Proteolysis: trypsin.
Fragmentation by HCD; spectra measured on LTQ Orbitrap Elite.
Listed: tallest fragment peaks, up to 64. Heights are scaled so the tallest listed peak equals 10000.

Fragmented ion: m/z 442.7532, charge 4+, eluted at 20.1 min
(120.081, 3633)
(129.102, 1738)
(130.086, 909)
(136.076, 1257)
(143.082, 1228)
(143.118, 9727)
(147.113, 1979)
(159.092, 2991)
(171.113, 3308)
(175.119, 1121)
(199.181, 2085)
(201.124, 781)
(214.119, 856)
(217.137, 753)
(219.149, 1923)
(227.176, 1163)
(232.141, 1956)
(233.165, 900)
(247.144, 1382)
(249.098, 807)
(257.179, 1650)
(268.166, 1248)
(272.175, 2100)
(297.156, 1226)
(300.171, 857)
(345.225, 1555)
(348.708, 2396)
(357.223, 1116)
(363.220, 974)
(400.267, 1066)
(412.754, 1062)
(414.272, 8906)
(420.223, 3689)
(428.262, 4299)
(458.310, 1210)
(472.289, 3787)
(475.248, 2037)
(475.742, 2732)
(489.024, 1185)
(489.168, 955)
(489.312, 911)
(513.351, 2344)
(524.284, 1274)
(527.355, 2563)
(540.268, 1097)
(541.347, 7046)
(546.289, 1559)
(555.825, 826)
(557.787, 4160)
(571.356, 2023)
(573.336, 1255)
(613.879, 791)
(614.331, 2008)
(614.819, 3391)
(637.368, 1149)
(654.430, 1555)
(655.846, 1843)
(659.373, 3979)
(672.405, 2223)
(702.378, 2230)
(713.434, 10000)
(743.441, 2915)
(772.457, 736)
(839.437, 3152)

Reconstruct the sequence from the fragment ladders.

Precursor record: m/z 442.7532 | charge 4+ | neutral mass 1766.984 Da.

Take water plus a proton (19.018) as the start and read the y series from the C-terminus:
y1 175.119: +156.101 = R
y2 232.141: +57.022 = G
y3 345.225: +113.084 = L/I
y4 458.310: +113.085 = L/I
y5 573.336: +115.026 = D
y6 702.378: +129.042 = E
y7 839.437: +137.059 = H
Last y -> MH+ (whole peptide): 928.55 = a gap, left open

b series, reading in from the N-terminus, initial value a proton (1.007):
b? 357.223: +356.216 = a gap, left open
b? 428.262: +71.039 = A
b? 541.347: +113.085 = L/I
b? 654.430: +113.083 = L/I

The complement of y 839.437 lies 275.13 from b 654.430: a gap that could be F + Q, or K + M(+15.99)

The steps fix <gap 356.216>ALL<gap 275.13>HEDLLGR, where a mass stands for residues that they leave open. L is written for L/I.

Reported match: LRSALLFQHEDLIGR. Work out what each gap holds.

The gap of 356.216 is LRS, calculated 356.217.
The gap of 275.13 is FQ, calculated 275.127.
Calculated mass 1766.979 Da; observed 1766.984 Da.

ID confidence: very high
Explained peaks: 120.081 immonium F, 175.119 y1, 232.141 y2, 345.225 y3, 357.223 b3, 400.267 a4, 420.223 y7++, 428.262 b4, 458.310 y4, 475.248 y8-H2O++, 475.742 y8-NH3++, 513.351 a5, 541.347 b5, 557.787 y9++, 573.336 y5, 614.331 y10++, 654.430 b6, 655.846 b11++, 702.378 y6, 839.437 y7